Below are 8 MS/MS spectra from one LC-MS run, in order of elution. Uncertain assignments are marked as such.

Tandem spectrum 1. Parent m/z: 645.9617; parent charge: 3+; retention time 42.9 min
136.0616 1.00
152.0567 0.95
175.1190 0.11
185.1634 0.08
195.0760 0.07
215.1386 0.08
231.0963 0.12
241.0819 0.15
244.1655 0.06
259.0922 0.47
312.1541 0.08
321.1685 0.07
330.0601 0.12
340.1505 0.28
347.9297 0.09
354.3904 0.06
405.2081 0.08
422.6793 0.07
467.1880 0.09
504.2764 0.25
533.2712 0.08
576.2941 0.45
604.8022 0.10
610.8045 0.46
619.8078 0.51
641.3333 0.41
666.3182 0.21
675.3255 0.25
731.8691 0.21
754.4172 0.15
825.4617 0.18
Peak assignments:
mz,ion
175.1190,y1 +R
405.2081,y3 +TE
504.2764,y4 +V
641.3333,y5 +H
321.1685,y5^2
754.4172,y6 +L
825.4617,y7 +A
259.0922,b2 +EE
533.2712,y9-NH3^2
576.2941,y10-H3PO4^2
619.8078,y11-H3PO4^2
241.0819,b2-H2O
340.1505,b3-H2O
231.0963,a2
Peptide call: EEVLESS[+79.9663]QEALHVTER
ID confidence: very likely
Close rivals: EEVLES[+79.9663]SQEALHVTER (long shot)
Too few site-determining ions to place the modification firmly.
Mods: phosphorylation on S7
Protein match: Gremlin-1 (GREM1, O60565)
Protein's organism: Homo sapiens
Specificity: one end was not made by the enzyme
Residues whose order the peaks leave open: V3-E9, T14-E15

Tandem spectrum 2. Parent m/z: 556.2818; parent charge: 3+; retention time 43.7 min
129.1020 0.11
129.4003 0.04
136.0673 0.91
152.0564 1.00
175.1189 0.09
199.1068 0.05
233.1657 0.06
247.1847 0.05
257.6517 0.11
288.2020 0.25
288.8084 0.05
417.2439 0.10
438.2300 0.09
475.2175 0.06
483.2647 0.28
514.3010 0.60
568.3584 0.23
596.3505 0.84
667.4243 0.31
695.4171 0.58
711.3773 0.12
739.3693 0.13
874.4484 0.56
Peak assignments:
mz,ion
175.1189,y1 +R
288.2020,y2 +I
417.2439,y3 +E
514.3010,y4 +P
257.6517,y4^2
483.2647,b5
596.3505,b6 +L
695.4171,b7 +V
711.3773,y6-H3PO4
568.3584,a6
667.4243,a7
Peptide call: SRPAALVYS[+79.9663]QPEIR
ID confidence: near certain
Mods: phosphorylation on S9
Protein match: Tyrosine-protein phosphatase non-receptor type 21 (PTPN21, Q16825)
Protein's organism: Homo sapiens
Specificity: one end was not made by the enzyme
Residues whose order the peaks leave open: S1-A5, Y8-Q10

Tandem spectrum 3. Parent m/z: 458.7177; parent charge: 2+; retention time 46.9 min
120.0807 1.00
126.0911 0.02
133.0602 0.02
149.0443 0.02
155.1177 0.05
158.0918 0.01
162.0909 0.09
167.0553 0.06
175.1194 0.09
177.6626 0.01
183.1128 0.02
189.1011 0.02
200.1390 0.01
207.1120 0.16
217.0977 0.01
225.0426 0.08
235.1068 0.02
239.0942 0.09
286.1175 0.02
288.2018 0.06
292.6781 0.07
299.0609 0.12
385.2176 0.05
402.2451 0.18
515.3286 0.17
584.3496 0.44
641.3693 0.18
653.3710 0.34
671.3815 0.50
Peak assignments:
mz,ion
175.1194,y1 +R
288.2018,y2 +L
402.2451,y3 +N
515.3286,y4 +L
235.1068,b2 +FS
158.0918,y1-NH3
385.2176,y3-NH3
584.3496,y5-H3PO4
292.6781,y5-H3PO4^2
671.3815,y6-H3PO4
217.0977,b2-H2O
207.1120,a2
120.0807,immonium F
Peptide call: FSS[+79.9663]LNLR
ID confidence: near certain
Mods: phosphorylation on S3
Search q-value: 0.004
Protein match: Vimentin (VIM, P08670)
Protein's organism: Homo sapiens
Specificity: one end was not made by the enzyme
Residues whose order the peaks leave open: F1-S2

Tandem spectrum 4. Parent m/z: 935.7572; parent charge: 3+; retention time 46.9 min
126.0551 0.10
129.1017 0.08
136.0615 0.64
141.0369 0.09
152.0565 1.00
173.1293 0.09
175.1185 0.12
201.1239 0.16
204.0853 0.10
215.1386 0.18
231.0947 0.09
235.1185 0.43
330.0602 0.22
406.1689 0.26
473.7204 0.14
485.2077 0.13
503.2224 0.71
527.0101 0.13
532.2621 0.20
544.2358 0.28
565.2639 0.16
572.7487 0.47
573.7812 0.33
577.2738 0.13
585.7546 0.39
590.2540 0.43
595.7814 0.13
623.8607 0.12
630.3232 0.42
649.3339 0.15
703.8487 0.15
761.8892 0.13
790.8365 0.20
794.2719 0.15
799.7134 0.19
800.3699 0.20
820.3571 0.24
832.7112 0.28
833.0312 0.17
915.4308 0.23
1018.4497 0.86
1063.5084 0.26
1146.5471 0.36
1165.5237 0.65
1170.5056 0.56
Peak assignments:
mz,ion
406.1689,y3 +HSY
503.2224,y4 +P
590.2540,y5 +S
820.3571,y7 +TE
1018.4497,y9 +PT
201.1239,b2 +VT
649.3339,b6
1063.5084,b10
532.2621,b10^2
703.8487,b13^2 +TLE
485.2077,y4-H2O
544.2358,y10-H3PO4^2
1146.5471,b11-H2O
573.7812,b11-H2O^2
630.3232,b12-H2O^2
173.1293,a2
215.1386,internal TL
235.1185,internal PH
577.2738,internal PDHVQ
Peptide call: VTPDHVQNTATLEITS[+79.9663]PTTESPHSY
ID confidence: very likely
Mods: phosphorylation on S16
Protein match: Filamin A-interacting protein 1-like (FILIP1L, Q4L180)
Protein's organism: Homo sapiens
Specificity: one end was not made by the enzyme
Residues whose order the peaks leave open: V1-T2, P3-V6, Q7-A10, T11-E13, I14-S16, P17-T18, T19-E20, H23-Y25

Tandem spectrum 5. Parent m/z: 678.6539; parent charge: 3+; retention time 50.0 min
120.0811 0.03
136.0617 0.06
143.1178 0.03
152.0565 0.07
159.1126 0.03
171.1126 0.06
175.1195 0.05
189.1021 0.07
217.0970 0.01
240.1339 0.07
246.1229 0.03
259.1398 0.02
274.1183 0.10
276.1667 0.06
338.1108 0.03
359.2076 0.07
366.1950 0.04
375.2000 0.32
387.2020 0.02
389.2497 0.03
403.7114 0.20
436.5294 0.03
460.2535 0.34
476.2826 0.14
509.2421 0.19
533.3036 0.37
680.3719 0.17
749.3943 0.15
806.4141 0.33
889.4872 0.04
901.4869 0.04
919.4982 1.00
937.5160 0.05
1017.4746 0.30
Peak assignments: -
Peptide call: unidentified

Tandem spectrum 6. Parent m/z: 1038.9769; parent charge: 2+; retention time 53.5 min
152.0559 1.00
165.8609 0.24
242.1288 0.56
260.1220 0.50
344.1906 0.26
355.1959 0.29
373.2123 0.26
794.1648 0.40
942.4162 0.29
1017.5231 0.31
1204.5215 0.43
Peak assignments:
mz,ion
942.4162,y8
1204.5215,y10 +FD
260.1220,b3 +TGT
373.2123,b4 +L
355.1959,b4-H2O
Peptide call: TGTLQDGTVFDTNIQTS[+79.9663]AK
ID confidence: long shot
Close rivals: TGTLQDGTVFDTNIQT[+79.9663]SAK (long shot); TGTLQDGTVFDT[+79.9663]NIQTSAK (long shot)
Too few site-determining ions to place the modification firmly.

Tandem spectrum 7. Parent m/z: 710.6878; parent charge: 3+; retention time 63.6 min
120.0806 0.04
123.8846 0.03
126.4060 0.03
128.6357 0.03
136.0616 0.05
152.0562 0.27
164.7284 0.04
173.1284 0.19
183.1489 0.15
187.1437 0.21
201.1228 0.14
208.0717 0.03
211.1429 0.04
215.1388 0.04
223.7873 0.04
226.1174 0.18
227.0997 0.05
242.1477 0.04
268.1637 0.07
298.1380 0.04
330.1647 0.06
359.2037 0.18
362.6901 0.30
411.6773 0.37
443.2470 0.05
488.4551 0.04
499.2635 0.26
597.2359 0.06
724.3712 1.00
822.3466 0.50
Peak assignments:
mz,ion
359.2037,y3 +PSR
597.2359,y5 +AS[+79.9663]
822.3466,y7 +PQ
411.6773,y7^2
201.1228,b2 +SL
330.1647,b3 +E
443.2470,b4 +L
499.2635,y5-H3PO4
724.3712,y7-H3PO4
362.6901,y7-H3PO4^2
173.1284,a2
183.1489,internal PL-CO
211.1429,internal PL
226.1174,internal PQ
227.0997,internal EP
242.1477,internal LQ
268.1637,internal PLG
Peptide call: SLELQEVEPLGLPQAS[+79.9663]PSR
ID confidence: very likely
Mods: phosphorylation on S16
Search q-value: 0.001
Protein match: Enhancer of mRNA-decapping protein 4 (EDC4, Q6P2E9)
Protein's organism: Homo sapiens
Specificity: one end was not made by the enzyme
Residues whose order the peaks leave open: S1-L2, Q5-L12, P13-Q14, A15-S16, P17-R19

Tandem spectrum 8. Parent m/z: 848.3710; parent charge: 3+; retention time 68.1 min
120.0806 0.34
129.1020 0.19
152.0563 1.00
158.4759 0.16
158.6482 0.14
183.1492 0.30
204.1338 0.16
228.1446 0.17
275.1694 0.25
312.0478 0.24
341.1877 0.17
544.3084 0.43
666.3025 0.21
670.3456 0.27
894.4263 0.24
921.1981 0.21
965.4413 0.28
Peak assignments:
mz,ion
204.1338,y2 +GK
275.1694,y3 +A
544.3084,y6 +PTA
666.3025,b7
894.4263,b9 +ID
965.4413,b10 +A
129.1020,y1-H2O
670.3456,y8-H3PO4
183.1492,a2
120.0806,immonium F
Peptide call: PIGPDDAIDALSSDFTC[+57.0215]GS[+79.9663]PTAAGK
ID confidence: very likely
Mods: carbamidomethylation on C17 and phosphorylation on S19
Protein match: Calpastatin (CAST, P20810)
Protein's organism: Homo sapiens
Residues whose order the peaks leave open: P1-A7, I8-D9, L11-S19, P20-A22, G24-K25

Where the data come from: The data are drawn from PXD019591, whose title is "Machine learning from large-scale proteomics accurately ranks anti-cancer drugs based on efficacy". Source species: Homo sapiens. Experimental condition: material: cancer cell line. enzyme=trypsin. Instrument = Q Exactive Plus.